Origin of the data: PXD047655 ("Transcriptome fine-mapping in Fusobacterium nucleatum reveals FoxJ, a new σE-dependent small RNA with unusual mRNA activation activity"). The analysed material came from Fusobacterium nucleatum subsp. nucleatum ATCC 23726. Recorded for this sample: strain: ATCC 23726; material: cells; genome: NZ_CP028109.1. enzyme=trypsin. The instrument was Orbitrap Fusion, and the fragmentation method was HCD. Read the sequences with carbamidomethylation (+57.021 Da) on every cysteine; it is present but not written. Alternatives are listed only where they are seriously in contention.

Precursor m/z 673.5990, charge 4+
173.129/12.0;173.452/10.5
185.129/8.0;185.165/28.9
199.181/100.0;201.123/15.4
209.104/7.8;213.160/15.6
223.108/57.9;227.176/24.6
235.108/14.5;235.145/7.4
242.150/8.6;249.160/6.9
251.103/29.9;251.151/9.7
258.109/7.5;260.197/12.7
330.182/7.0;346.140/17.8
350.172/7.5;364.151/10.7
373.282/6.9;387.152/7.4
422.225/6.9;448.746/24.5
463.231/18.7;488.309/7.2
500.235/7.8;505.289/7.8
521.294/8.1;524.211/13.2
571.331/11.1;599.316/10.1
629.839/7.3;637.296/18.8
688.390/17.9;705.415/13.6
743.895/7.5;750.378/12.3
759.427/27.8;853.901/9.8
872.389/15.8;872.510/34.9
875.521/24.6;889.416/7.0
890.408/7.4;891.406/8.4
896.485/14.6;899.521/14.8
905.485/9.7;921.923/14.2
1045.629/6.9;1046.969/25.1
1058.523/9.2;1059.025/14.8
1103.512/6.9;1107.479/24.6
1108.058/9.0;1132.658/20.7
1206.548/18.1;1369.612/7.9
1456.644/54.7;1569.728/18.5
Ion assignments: y2 (260.197), y3 (373.282), y4 (488.309), y6 (688.390), y7 (759.427), y8 (896.485), y8++ (448.746), y9++ (505.289), y18++ (1058.523), y19++ (1108.058), b2 (227.176), a2 (199.181), internal SYV (350.172), internal AAED (387.152), y18++ M+1 (1059.025)
Suggested sequence: IISYVSEDRPMYIDIHAAEDLIK (confidence 0.90)
Chemical formula: C121H191N29O38S; Calculated monoisotopic mass: 2690.3626 Da; Error: +1.6 ppm; Bond coverage: 10 of 22; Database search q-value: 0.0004
Apparently also in the isolation window: VLSGLGIAIVSTSK (2+), giving b2 (213.160), y4 (422.225), y5 (521.294), y7 (705.415), y9 (875.521), y11 (1045.629), y12 (1132.658)